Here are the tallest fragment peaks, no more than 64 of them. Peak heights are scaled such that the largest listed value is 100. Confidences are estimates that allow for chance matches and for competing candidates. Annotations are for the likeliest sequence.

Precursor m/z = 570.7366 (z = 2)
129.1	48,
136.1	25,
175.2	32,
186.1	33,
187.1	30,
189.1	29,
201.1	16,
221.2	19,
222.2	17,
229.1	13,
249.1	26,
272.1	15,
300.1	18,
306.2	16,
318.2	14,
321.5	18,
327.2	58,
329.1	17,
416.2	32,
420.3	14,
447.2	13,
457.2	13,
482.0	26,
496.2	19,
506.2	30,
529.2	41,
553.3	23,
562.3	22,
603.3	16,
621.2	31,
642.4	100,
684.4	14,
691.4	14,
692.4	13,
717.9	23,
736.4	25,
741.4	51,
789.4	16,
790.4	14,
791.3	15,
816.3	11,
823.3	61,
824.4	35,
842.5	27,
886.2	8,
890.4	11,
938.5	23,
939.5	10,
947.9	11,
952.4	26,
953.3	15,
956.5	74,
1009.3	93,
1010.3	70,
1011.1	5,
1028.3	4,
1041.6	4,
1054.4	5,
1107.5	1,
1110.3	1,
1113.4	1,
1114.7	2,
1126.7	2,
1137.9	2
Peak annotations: 1009.3 [y9] | 1010.3 [y9 M+1] | 823.3 [y7] | 824.4 [y7 M+1] | 175.2 [y1] | 621.2 [y5] | 506.2 [y4] | 189.1 [b2] | 952.4 [y8] | 736.4 [y6] | 300.1 [b3-H2O] | 603.3 [y5-H2O] | 306.2 [y2] | 953.3 [y8 M+1] | 318.2 [b3]
Call: MGESDDSIMR, very high, 99%
Modified residues: none; Theoretical neutral mass: 1139.4587 Da; Share of listed intensity explained: 34%; Observed mass: 1139.459 Da; Order not fixed by the main ion series: S7-I8

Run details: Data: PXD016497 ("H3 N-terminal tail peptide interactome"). Sample: Xenopus laevis. The proteins were cleaved with trypsin. Instrument: Orbitrap Fusion (fragmentation by HCD). Fragment m/z values are accurate only to about 0.5.